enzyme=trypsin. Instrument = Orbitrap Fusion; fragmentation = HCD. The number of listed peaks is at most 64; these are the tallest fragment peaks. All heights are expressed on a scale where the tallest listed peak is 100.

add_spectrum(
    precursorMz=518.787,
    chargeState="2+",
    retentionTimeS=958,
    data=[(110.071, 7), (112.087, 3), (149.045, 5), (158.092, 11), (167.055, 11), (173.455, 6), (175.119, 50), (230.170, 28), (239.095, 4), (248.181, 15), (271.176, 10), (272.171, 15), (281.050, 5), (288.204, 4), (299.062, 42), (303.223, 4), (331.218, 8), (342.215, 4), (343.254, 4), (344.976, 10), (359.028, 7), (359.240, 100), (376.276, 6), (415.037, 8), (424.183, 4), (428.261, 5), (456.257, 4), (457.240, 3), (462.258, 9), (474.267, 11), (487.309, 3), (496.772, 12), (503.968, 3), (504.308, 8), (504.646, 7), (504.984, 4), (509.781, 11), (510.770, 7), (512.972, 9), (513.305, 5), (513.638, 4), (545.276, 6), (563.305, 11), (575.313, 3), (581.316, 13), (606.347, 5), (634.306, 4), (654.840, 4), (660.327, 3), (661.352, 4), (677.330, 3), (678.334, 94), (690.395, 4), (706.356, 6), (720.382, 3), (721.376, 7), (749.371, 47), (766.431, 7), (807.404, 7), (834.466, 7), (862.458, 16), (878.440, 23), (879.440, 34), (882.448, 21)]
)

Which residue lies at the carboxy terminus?
Arginine, written R.

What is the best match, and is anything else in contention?
[+229.1629]-TMTN[+0.9840]ALR (confidence 99%)

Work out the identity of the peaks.
- y1, 175.12
- y2, 288.20
- y3, 359.24
- y4, 474.27
- y5, 575.31
- y6, 706.36
- b1, 331.22
- b2, 462.26
- b3, 563.31
- b4, 678.33
- b5, 749.37
- b6, 862.46
- y1-NH3, 158.09
- y2-NH3, 271.18
- y3-NH3, 342.22
- y4-H2O, 456.26
- y4-NH3, 457.24
- b4-H2O, 660.33
- a1, 303.22
- a5, 721.38
- precursor-H2O++, 509.78
- imm(R-NH3), 112.09
- whole tag, 230.17

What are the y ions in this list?
y1, y2, y3, y4, y5 and y6.

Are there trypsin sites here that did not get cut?
It has none.

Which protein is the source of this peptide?
26S proteasome non-ATPase regulatory subunit 3 (PSMD3, O43242), residues 308 to 314.

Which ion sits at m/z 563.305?
The signal at m/z 563.305 corresponds to b3, namely the first 3 residues (TMT), charge 1+.